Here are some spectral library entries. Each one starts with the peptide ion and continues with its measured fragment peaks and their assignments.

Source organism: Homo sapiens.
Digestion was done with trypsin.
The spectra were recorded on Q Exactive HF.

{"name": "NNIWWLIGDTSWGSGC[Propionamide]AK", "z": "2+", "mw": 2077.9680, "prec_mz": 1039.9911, "masses": [147.113,159.092,169.097,175.118,183.150,184.071,197.127,199.108,201.123,204.085,211.144,212.067,212.102,218.150,226.119,227.101,228.133,229.094,272.177,277.121,283.139,297.155,299.172,300.168,314.182,325.149,342.177,356.144,373.161,392.192,414.211,435.209,449.221,456.210,483.229,486.253,511.229,522.234,528.255,536.255,579.251,585.285,593.267,594.278,669.316,680.303,697.319,714.340,779.355,810.400,861.448,866.381,953.428,967.418,1032.544,1090.579,1125.450,1139.484,1140.469,1252.574,1365.677,1366.641,1551.697,1552.747], "heights": [901,2474,467,839,596,929,504,625,462,516,599,1553,660,840,531,635,463,9999,520,498,599,611,565,855,778,1052,8627,646,1243,865,472,477,1055,476,815,1069,1056,518,2467,1005,1306,456,2785,967,489,455,784,1084,1345,823,449,825,538,1730,620,561,759,3957,2118,2167,1439,957,878,637], "annotation": ["y1+","imm W","","","","","","","y2-NH3+","","","b2-NH3+","","y2+","","","int(NI)","b2+","int(IW-CO)","","","","","int(IW)","a3+","b3-NH3+","b3+","","","y3+","int(NIW)","","y4+","","","int(IWW)","b4-NH3+","","b4+","y5+","","","y6+","","","","b5-NH3+","b5+","y7+","b6-NH3+","","y8+","","y9+","","","","y11+","","y12+","","","y14+",""]}
Estimated confidence: high

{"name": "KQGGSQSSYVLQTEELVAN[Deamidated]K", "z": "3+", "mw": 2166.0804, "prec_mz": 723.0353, "masses": [147.112,169.097,173.128,175.120,185.164,201.123,204.135,209.517,212.103,213.087,213.161,215.139,226.119,229.120,230.113,231.098,242.150,244.132,261.154,262.140,304.257,325.187,332.190,333.179,354.169,360.138,362.675,371.676,372.176,432.243,448.221,471.168,473.228,507.760,545.323,584.253,586.289,601.274,602.844,656.312,674.362,682.346,714.345,725.331,742.337,760.351,803.416,894.416,895.421,903.470,904.465,906.422,923.408,924.435,997.495,1014.515,1015.489,1022.504,1031.513,1032.509,1127.601,1135.568,1136.554,1145.615], "heights": [3269,992,1647,937,1620,1849,1200,2021,1191,1323,1339,1012,1273,1013,1379,1597,4287,1476,1202,8256,1103,1230,990,8495,1078,2103,1450,1015,1653,3598,1081,1594,2342,1357,2920,1484,1741,1100,2386,1120,2712,1125,955,1072,3840,3005,3430,1030,1435,1152,7138,1457,9999,4772,997,1571,3183,7284,1404,2344,1363,2279,1316,2519], "annotation": ["y1+","","","","int(VL-CO)","","","","int(QT-H2O)","int(TE-H2O)","int(VL)","","","","int(QT)","int(TE)","int(LQ)","","","y2+","","","","y3+","b4-NH3+","int(TEE)","","b8-H2O++","b8-NH3++","y4+","","","","y9-H2O++","y5+","","b6+","","","b7-NH3+","y6+","","","","b8-H2O+","b8+","y7+","","a9+","","y8+","","b9+","","","y9-H2O+","y9-NH3+","b10+","","y9+","y10-H2O+","b11+","","y10+"]}
Estimated confidence: high

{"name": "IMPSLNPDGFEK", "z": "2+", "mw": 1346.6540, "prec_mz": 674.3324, "masses": [141.066,143.118,147.112,157.096,159.091,167.082,169.134,173.127,175.088,175.118,183.149,185.093,185.166,197.129,201.122,209.091,209.634,209.657,213.160,214.099,215.138,217.099,217.137,226.119,228.136,234.125,243.132,245.134,258.145,262.117,278.153,280.166,284.195,298.179,310.174,315.164,333.179,349.150,351.203,397.207,412.216,462.272,468.250,480.243,481.238,546.214,552.266,567.319,624.290,692.323,714.385,790.421,806.376,807.362,842.418,919.448,920.464,950.467,1006.480,1085.569,1086.529,1103.527,1104.559,1191.698], "heights": [727,2287,3318,2629,754,2383,7958,943,862,1230,1235,3654,925,1276,774,795,729,755,978,731,1378,1120,8319,807,869,3342,939,1354,1176,919,918,1650,1780,980,920,740,1344,843,1598,897,2751,825,1194,3086,791,1102,3103,956,747,9999,991,1435,3432,1559,954,2180,1373,1844,5019,1263,908,3925,2104,707], "annotation": ["","","y1+","","","","","","","","","","","","","","","","","","","","a2+","","","","","b2+","y2-H2O+","","","","","","","int(SLN)","","","","","int(PSLN)","","","y4+","","int(PDGFE)","y10++","","","y6+","","","","","","y8+","","","y9+","","","y10+","",""]}
Estimated confidence: very high